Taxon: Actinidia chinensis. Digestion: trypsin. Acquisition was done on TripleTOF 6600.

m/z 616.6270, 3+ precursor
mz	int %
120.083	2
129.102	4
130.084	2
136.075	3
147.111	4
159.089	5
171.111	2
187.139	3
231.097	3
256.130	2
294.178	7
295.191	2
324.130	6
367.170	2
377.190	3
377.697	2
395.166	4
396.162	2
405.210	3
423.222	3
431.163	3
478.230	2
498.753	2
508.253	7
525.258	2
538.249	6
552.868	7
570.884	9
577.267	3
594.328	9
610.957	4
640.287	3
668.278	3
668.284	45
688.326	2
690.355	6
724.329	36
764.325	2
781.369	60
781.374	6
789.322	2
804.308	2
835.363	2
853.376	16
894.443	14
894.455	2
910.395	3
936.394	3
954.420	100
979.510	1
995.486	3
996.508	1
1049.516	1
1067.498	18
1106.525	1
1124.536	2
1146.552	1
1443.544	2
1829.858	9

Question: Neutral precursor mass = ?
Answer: The value is 1846.859 Da, the product of (m/z − 1.00728) and 3.

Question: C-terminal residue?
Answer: K (lysine).

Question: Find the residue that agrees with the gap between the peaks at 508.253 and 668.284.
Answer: For a gap of 160.031, the match is cysteine (C) with carbamidomethylation, with residue mass 160.031.

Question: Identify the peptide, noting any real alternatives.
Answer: DAHAIC(+57.02)ILTEWDEFK - 0.99

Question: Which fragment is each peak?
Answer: y1 = 147.111 | y2 = 294.178 | y3 = 423.222 | y4 = 538.249 | y5 = 724.329 | y6 = 853.376 | y7 = 954.420 | y8 = 1067.498 | b3 = 324.130 | b4 = 395.166 | b5 = 508.253 | b6 = 668.284 | b7 = 781.369 | b8 = 894.455 | b9 = 995.486 | b10 = 1124.536 | y1-H2O = 129.102 | y1-NH3 = 130.084 | y3-H2O = 405.210 | y6-H2O = 835.363 | y7-H2O = 936.394 | y8-H2O++ = 525.258 | b10-H2O = 1106.525 | a4 = 367.170 | a6 = 640.287 | precursor-NH3+++ = 610.957 | TE internal = 231.097 | immonium F = 120.083 | immonium W = 159.089

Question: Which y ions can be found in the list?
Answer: y1, y2, y3, y4, y5, y6, y7 and y8.

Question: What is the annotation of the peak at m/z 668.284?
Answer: m/z 668.284 is due to b6, that is, the first 6 residues (DAHAIC), charge 1+.